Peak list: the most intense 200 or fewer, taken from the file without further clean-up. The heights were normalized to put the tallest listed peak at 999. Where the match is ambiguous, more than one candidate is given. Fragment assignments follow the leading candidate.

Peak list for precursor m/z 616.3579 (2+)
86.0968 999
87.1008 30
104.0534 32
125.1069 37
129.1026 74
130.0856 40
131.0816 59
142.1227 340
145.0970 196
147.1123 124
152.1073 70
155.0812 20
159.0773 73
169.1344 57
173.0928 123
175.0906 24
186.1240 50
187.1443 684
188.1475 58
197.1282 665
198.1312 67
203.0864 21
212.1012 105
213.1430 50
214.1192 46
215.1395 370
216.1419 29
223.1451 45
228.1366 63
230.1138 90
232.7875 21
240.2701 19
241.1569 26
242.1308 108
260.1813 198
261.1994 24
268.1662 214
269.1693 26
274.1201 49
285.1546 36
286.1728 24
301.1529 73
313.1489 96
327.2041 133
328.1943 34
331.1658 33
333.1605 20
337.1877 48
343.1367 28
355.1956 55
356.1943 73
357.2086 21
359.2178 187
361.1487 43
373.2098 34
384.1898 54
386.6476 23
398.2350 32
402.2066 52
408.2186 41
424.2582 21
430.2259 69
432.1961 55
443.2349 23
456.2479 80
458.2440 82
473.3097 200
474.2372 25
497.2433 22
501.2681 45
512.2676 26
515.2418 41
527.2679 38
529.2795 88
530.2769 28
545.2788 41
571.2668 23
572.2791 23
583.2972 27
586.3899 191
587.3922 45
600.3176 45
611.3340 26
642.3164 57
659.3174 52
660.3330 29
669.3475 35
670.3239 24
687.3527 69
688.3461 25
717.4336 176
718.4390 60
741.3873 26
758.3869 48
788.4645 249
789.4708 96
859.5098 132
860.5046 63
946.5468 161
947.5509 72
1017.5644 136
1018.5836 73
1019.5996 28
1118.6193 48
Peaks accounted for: 86.10 Imm-L/I, 187.14 a2, 197.13 b2-H2O, 215.14 b2, 788.46 y7, 268.17 b3-H2O, 473.31 y4, 145.10 TA-CO internal, 586.39 y5, 359.22 y6(2+), 717.43 y6, 946.55 y9, 1017.56 y10, 327.20 LNV internal, 859.51 y8, 147.11 y1, 173.09 TA internal, 212.10 ASA-H2O internal, 789.47 y7+i, 230.11 ASA internal, 458.24 MLNV internal, 129.10 y1-H2O, 159.08 AS internal, 947.55 y9+i, 198.13 b2-H2O+i, 718.44 y6+i, 131.08 AS-CO internal, 188.15 a2+i, 355.20 b4-H2O, 186.12 NV-CO internal, 274.12 AAM internal, 1118.62 y11, 214.12 NV internal, 587.39 y5+i, 130.09 y1-NH3, 373.21 b4, 104.05 Imm-M, 87.10 Imm-L/I+i, 216.14 b2+i, 741.39 b8-H2O, 269.17 b3-H2O+i, 286.17 b3, 175.09 AM-CO internal, 203.09 AM internal, 155.08 TA-H2O internal
Call: ITASAAMLNVLK, firm, 99%
Calculated monoisotopic mass: 1230.7006 Da
Backbone bonds with an ion: 9 of 11
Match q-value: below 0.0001
Precursor neutral mass: 1230.701 Da
Order not shown by the fragments: N9-L11

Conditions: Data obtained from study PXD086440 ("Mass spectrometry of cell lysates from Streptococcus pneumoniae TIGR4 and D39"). Organisms in this study: Streptococcus pneumoniae TIGR4 and Streptococcus pneumoniae D39. Digest: trypsin. Measured on Q Exactive HF.